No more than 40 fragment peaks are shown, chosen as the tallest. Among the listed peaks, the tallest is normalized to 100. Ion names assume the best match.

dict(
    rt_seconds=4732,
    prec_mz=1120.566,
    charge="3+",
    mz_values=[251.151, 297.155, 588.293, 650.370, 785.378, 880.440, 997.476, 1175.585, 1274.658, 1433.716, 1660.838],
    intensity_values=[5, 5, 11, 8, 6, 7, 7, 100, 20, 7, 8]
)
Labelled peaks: 251.151 is b2 | 297.155 is int. PAQ | 588.293 is y11 2+ | 650.370 is y5 | 785.378 is b14-NH3 2+ | 997.476 is b9 | 1175.585 is y11 | 1274.658 is y12 | 1433.716 is y27 2+ | 1660.838 is y16
ID: HIKDASDMVQFINSILDGTVPAQGGDSIFQR - 0.60

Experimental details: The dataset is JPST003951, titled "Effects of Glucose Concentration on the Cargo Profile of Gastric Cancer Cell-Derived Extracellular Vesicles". In terms of species, the sample is from Mus musculus. The sample: strain: GAN-KP gastric cancer cells; material: extracellular vesicles from conditioned medium. Proteins were digested with trypsin. Note that the instrument was Q Exactive.